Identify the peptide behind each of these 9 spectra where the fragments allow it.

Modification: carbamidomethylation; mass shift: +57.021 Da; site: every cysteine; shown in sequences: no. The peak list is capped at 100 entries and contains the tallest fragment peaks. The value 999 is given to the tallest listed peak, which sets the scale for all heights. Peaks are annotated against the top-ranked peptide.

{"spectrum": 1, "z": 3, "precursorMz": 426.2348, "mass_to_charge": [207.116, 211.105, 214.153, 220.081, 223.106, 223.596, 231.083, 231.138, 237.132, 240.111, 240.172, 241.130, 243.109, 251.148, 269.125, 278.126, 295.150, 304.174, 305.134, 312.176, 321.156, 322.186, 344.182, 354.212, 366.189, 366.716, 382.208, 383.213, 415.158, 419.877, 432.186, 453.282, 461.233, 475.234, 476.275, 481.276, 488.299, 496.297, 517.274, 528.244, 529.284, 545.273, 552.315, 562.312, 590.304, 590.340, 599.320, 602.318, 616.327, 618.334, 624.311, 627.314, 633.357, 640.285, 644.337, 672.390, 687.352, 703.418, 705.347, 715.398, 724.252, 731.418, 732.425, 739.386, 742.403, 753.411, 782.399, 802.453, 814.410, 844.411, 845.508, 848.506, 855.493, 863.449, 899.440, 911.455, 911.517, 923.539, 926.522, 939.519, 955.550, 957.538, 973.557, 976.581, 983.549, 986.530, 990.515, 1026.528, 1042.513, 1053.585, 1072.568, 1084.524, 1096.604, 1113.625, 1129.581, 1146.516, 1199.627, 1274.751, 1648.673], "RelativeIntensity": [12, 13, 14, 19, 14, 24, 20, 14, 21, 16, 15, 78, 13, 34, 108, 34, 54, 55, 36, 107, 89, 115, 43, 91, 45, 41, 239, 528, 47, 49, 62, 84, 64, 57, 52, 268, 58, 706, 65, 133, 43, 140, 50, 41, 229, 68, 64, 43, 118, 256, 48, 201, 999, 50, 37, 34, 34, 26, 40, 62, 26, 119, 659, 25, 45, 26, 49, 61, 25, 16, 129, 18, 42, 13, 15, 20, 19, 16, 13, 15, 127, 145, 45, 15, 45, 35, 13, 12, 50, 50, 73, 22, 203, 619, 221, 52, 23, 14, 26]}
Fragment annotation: 237.132 -> internal VH, 251.148 -> internal HL, 269.125 -> internal GT(-h2o)Q, 295.150 -> y2-NH3, 312.176 -> y2, 322.186 -> internal HLA, 366.189 -> y3-NH3, 366.716 -> y6++, 382.208 -> internal GT(-h2o)QL, 383.213 -> y3, 415.158 -> b4-NH3, 432.186 -> b4, 496.297 -> y4, 517.274 -> a5, 528.244 -> b5-NH3, 545.273 -> b5, 616.327 -> y5-NH3, 627.314 -> b6-NH3, 633.357 -> y5, 644.337 -> b6, 715.398 -> y6-NH3, 732.425 -> y6, 845.508 -> y7, 973.557 -> y8, 1096.604 -> y10-NH3, 1113.625 -> y10
Rank 1: YGT(-h2o)QLVHLAHR (prob. 0.85) or another sequence or form (prob. 0.15)
Precursor mass error: -0.8 ppm
Backbone bonds with an ion: 8 of 10
Species: Mus musculus

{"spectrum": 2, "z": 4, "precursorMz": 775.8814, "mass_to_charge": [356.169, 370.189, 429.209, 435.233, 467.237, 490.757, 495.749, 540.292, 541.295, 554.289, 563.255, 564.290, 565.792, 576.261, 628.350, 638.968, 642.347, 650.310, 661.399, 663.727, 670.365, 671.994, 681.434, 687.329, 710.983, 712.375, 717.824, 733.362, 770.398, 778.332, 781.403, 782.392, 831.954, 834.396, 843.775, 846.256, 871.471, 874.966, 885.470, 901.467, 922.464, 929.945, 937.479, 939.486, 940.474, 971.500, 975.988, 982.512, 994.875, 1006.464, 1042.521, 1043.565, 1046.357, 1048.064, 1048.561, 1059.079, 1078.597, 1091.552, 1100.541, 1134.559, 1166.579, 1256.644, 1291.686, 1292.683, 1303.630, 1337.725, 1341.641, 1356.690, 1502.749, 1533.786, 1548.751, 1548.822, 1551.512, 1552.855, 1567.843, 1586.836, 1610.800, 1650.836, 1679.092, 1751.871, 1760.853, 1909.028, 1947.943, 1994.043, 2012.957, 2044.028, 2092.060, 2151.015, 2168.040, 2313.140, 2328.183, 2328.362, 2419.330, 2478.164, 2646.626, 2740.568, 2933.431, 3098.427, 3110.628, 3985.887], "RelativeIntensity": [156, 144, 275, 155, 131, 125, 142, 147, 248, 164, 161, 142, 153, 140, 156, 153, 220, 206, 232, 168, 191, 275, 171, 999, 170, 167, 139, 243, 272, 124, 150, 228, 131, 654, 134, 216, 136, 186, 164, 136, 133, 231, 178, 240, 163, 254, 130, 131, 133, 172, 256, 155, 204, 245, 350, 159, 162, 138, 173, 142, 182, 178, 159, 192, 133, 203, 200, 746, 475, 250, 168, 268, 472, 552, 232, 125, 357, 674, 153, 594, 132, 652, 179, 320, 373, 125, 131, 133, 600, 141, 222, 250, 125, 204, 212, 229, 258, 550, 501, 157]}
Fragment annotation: none made
Rank 1: no reliable match

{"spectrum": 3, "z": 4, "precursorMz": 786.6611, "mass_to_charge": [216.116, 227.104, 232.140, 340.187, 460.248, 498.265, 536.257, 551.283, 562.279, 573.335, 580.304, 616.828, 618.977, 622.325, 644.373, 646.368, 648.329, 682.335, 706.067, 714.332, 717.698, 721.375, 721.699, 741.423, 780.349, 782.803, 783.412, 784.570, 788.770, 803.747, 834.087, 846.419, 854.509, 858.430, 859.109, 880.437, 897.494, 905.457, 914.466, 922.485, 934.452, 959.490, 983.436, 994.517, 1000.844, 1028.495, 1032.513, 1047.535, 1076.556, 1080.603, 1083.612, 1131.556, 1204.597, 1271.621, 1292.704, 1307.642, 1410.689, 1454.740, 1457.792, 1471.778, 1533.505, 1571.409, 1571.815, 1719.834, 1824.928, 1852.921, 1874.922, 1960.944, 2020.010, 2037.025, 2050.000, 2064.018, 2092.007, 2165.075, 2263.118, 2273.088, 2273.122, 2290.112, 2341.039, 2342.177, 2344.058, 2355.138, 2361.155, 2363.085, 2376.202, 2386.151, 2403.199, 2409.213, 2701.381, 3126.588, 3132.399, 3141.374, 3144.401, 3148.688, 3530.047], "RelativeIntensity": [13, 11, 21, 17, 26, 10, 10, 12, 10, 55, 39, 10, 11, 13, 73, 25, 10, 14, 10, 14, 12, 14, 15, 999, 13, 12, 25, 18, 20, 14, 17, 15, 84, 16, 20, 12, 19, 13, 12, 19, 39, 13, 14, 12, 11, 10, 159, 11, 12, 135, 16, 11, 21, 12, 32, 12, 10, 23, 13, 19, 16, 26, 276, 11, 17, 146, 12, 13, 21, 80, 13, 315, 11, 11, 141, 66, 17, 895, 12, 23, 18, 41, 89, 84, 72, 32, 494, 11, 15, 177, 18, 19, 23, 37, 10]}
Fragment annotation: 227.104 -> internal PE, 232.140 -> y2, 340.187 -> internal PEI, 460.248 -> y4, 551.283 -> internal PNPEI, 573.335 -> y5, 580.304 -> b5, 644.373 -> y6, 741.423 -> y7, 834.087 -> b22+++, 854.509 -> y8, 905.457 -> y16-NH3++, 922.485 -> b8, 1032.513 -> b18++, 1080.603 -> y10, 1204.597 -> b11, 1454.740 -> b13, 1824.928 -> a16, 1852.921 -> b16, 2037.025 -> y18-NH3, 2064.018 -> b18, 2273.088 -> b20-NH3, 2290.112 -> b20, 2386.151 -> b21-NH3, 2403.199 -> b21, 2701.381 -> y24
Rank 1: LSLEHGVWAPNLHFHNPNPEIPALLDGR (prob. 0.99)
Precursor mass error: +1.7 ppm
Backbone bonds with an ion: 13 of 27
Species: Mus musculus

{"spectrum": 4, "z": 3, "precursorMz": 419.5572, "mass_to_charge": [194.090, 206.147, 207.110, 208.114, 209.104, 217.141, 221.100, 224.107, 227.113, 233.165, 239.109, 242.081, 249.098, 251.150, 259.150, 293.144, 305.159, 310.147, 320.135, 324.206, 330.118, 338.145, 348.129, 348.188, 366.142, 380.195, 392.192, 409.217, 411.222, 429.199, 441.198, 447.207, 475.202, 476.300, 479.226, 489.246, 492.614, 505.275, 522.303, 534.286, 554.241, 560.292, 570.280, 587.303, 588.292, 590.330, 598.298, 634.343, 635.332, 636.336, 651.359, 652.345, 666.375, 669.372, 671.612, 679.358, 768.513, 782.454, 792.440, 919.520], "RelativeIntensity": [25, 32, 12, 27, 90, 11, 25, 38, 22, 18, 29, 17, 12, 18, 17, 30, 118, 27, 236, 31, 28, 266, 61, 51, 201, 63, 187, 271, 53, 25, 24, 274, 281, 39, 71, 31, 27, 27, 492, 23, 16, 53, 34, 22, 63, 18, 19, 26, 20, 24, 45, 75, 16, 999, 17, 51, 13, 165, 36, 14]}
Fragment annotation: 209.104 -> b2, 251.150 -> internal HI, 305.159 -> y2-NH3, 310.147 -> a3, 320.135 -> b3-H2O, 338.145 -> b3, 348.188 -> internal FLS, 380.195 -> internal EHI, 392.192 -> y3-NH3, 409.217 -> y3, 447.207 -> a4, 475.202 -> b4, 505.275 -> y4-NH3, 522.303 -> y4, 560.292 -> y9++, 570.280 -> b5-H2O, 588.292 -> b5, 651.359 -> y5-H2O, 652.345 -> y5-NH3, 669.372 -> y5, 782.454 -> y6, 919.520 -> y7
Rank 1: HAEHIFLSFR (prob. 0.99)
Precursor mass error: +2.8 ppm
Backbone bonds with an ion: 7 of 9
Species: Mus musculus

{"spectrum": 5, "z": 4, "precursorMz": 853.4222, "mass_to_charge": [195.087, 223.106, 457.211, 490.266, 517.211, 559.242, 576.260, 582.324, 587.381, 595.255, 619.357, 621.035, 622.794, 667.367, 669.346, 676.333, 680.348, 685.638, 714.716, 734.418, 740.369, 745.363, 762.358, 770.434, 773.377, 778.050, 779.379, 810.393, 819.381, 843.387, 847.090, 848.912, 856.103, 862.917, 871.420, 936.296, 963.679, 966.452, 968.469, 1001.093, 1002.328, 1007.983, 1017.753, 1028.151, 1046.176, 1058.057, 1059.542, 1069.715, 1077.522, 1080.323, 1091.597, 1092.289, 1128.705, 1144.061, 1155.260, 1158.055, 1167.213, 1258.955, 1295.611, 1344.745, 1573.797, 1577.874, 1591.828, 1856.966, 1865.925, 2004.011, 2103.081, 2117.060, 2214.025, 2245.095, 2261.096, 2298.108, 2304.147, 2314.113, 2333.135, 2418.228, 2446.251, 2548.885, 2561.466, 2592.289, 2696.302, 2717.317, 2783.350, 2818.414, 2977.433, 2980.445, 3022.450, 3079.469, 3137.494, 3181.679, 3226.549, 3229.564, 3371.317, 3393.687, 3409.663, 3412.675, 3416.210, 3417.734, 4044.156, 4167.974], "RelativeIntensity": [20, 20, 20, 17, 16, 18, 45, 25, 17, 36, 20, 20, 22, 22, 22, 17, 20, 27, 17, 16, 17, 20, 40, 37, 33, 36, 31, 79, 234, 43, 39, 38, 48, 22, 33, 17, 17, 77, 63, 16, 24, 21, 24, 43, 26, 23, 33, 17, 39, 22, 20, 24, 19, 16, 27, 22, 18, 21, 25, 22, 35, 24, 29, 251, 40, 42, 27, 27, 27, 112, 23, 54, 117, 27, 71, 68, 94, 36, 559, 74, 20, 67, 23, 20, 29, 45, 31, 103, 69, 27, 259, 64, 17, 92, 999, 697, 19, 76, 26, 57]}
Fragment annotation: 490.266 -> b5, 559.242 -> y5-NH3, 576.260 -> y5, 762.358 -> y7, 773.377 -> y14++, 778.050 -> b21+++, 819.381 -> y8, 848.912 -> precursor-H2O++++, 966.452 -> y9, 1046.176 -> b29+++, 1295.611 -> y12, 1865.925 -> b17, 2245.095 -> b20, 2314.113 -> b21-H2O, 2592.289 -> b23, 3079.469 -> y28, 3226.549 -> y29
Rank 1: AIFTGHSAVVEDVAW(diox)HLLHESLFGSVADDQK (prob. 0.30) or another sequence or form (prob. 0.70)

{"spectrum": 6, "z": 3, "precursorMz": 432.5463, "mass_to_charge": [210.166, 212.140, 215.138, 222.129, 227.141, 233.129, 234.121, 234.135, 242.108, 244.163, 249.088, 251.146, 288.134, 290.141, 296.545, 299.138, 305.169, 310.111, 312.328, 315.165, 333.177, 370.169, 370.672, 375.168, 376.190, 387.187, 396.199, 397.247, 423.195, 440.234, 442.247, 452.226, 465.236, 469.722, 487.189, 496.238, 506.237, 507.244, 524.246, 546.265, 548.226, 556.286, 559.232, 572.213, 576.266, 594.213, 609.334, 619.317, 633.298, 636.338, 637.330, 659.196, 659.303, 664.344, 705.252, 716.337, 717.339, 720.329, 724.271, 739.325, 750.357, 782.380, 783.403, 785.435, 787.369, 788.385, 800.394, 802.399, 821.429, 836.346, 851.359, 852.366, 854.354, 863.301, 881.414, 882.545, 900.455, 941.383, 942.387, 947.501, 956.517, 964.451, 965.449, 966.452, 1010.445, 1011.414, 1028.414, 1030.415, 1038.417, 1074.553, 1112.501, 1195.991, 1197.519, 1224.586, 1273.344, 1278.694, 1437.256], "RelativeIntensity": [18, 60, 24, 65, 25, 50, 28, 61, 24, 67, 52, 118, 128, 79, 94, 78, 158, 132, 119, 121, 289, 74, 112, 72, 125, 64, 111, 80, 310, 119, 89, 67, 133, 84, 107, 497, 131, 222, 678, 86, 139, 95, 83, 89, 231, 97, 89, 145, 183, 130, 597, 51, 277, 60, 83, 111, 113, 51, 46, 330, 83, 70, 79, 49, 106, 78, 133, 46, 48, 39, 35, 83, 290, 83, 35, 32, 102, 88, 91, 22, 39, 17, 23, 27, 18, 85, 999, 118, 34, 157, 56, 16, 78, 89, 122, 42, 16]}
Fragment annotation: 215.138 -> b2, 315.165 -> y3-H2O, 333.177 -> y3, 496.238 -> y4, 506.237 -> b5-H2O, 524.246 -> b5, 609.334 -> a6, 619.317 -> b6-H2O, 637.330 -> b6, 659.303 -> y5, 782.380 -> b7-H2O, 800.394 -> b7
Rank 1: TIHGDLYYEGK (prob. 0.99)
Precursor mass error: -1.8 ppm
Backbone bonds with an ion: 5 of 10
Species: Mus musculus

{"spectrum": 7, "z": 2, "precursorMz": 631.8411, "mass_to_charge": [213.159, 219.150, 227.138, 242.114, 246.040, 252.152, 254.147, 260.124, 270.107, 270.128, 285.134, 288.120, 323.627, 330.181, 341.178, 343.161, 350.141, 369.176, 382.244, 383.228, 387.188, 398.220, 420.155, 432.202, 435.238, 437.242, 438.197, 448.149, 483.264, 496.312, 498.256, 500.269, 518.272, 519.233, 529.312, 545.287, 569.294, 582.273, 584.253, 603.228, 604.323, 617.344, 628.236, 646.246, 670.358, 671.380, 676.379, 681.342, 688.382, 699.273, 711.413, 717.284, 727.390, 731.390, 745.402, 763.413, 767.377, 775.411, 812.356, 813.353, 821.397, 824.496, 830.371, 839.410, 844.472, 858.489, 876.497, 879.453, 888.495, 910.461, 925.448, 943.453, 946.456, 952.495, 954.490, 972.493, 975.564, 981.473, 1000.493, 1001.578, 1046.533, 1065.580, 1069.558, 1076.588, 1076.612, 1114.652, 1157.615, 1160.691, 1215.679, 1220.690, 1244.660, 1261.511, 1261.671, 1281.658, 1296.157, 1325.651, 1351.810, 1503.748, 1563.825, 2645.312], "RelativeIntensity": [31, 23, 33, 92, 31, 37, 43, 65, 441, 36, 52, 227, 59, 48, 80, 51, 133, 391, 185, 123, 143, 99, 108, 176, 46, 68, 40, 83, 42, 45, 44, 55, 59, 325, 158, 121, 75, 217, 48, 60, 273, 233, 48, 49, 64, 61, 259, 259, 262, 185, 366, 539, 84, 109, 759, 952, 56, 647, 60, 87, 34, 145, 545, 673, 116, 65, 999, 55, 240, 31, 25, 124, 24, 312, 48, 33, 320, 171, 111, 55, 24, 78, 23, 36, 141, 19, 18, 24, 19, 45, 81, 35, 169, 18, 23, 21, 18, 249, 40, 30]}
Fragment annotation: 260.124 -> a3, 270.107 -> b3-H2O, 288.120 -> b3, 369.176 -> b4-H2O, 382.244 -> y3, 387.188 -> b4, 398.220 -> internal FHI, 432.202 -> internal FFH, 500.269 -> b5, 519.233 -> internal SFFH, 529.312 -> y4, 545.287 -> internal FFHI, 569.294 -> b6-H2O, 676.379 -> y5, 745.402 -> y6-H2O, 763.413 -> y6, 858.489 -> y7-H2O, 876.497 -> y7, 975.564 -> y8, 1000.493 -> b9-H2O, 1076.612 -> y9
Rank 1: DATVLSFFHIL (prob. 0.99)
Precursor mass error: -2.4 ppm
Backbone bonds with an ion: 7 of 10
Species: Mus musculus

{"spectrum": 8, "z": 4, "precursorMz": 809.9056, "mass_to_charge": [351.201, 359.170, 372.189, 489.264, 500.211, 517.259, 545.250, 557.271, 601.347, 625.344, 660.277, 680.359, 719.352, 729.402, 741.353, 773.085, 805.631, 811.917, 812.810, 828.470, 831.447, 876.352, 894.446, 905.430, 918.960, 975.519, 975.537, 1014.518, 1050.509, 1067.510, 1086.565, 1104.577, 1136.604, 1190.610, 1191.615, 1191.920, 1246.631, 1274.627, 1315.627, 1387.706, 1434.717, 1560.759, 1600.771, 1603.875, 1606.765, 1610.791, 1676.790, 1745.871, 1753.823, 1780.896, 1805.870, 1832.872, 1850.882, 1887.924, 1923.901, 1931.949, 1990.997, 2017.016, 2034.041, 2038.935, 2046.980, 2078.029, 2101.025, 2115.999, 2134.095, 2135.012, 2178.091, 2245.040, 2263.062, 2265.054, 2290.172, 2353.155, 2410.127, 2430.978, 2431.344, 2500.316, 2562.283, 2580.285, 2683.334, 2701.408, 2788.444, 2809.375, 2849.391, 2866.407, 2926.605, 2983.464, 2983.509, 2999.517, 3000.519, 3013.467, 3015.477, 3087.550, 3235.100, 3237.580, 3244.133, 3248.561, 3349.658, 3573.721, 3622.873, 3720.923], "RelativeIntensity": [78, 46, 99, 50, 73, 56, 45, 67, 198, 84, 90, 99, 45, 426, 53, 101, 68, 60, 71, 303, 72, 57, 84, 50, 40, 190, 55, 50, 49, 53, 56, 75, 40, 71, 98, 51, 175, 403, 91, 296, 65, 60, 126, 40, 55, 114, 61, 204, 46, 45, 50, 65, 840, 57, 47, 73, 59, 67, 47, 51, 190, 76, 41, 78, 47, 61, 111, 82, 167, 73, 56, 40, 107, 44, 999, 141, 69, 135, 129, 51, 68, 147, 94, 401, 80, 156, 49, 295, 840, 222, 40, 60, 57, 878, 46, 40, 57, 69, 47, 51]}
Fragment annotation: none made
Rank 1: unidentified

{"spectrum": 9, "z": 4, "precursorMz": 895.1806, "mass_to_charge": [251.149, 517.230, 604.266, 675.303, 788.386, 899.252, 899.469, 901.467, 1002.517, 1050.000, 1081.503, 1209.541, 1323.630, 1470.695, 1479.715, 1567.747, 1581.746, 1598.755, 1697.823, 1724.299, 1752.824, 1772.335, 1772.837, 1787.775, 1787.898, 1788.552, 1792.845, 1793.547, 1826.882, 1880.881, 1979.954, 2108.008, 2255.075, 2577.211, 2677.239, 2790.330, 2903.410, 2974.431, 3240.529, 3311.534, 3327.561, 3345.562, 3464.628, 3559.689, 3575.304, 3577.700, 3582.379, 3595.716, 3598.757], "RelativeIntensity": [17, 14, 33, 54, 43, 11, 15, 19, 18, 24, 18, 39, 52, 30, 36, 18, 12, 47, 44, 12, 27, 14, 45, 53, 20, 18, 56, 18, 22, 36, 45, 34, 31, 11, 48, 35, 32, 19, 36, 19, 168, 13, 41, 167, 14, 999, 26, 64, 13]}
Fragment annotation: 251.149 -> b2, 517.230 -> y5, 604.266 -> y6, 675.303 -> y7, 788.386 -> y8, 901.467 -> y9, 1002.517 -> y10, 1050.000 -> b17++, 1081.503 -> b9, 1323.630 -> b11, 1470.695 -> b12, 1479.715 -> y14, 1598.755 -> b13, 1697.823 -> b14, 1724.299 -> y30-NH3++, 1752.824 -> y16, 1880.881 -> y17, 1979.954 -> y18, 2108.008 -> y19, 2255.075 -> y20, 2677.239 -> b22, 2790.330 -> b23, 2903.410 -> b24, 2974.431 -> b25, 3240.529 -> y28, 3327.561 -> y29, 3464.628 -> y30, 3577.700 -> precursor
Rank 1: LHSFESHKDEIFQVQWSPHNETILASSGT(-h2o)DR (prob. 0.30) or LHSFESHKDEIFQVQWSPHNETILASS(-h2o)GTDR (prob. 0.25) or LHSFESHKDEIFQVQWSPHNETILASSGTD(-h2o)R (prob. 0.25) or LHSFESHKDEIFQVQWSPHNETILAS(-h2o)SGTDR (prob. 0.05)
Species: Mus musculus

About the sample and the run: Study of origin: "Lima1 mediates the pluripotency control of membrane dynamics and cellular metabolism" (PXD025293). Sampled organism(s): Mus musculus. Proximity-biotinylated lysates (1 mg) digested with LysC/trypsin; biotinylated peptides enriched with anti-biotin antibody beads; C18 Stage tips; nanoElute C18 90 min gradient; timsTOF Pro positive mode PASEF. Enzyme used for proteolysis: trypsin. Recorded on timsTOF Pro. Fragments with a clear isotope pattern were recalculated as singly charged ions.